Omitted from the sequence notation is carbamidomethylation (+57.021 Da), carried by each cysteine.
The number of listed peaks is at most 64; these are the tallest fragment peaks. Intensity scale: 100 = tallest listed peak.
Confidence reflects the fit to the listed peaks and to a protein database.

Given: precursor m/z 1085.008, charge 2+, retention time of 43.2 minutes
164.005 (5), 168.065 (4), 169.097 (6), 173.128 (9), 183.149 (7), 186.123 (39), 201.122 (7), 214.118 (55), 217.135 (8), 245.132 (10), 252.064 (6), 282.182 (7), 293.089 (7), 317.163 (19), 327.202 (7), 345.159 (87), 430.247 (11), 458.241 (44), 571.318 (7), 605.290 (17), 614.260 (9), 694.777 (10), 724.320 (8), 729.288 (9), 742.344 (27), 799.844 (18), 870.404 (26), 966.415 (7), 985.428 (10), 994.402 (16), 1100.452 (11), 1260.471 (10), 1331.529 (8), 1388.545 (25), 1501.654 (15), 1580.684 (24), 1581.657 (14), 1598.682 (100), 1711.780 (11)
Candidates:
#1 NVMLLPLGACDDGAHSQNEK, probability 99%
Modified residues: only the fixed ones; Theoretical neutral mass: 2167.9990 Da; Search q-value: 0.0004; Precursor neutral mass: 2168.001 Da
Peak labels: a2 186.123; b2 214.118; int ML-28 217.135; int ML 245.132; a3 317.163; b3 345.159; a4 430.247; b4 458.241; b5 571.318; y5 605.290; int PLGACD 614.260; y13(2+) 694.777; y6 742.344; y15(2+) 799.844; y8 870.404; y9 985.428; y10 1100.452; y11 1260.471; y12 1331.529; y13 1388.545; y15-18 1580.684; y15-17 1581.657; y15 1598.682; y16 1711.780

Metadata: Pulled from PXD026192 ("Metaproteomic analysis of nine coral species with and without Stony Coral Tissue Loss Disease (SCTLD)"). Recorded for this sample: organism: Meandrina meandrites; material: coral nubbin (tissue with skeleton). Digestion enzyme: trypsin. What were the spectra measured on? Orbitrap Fusion Lumos.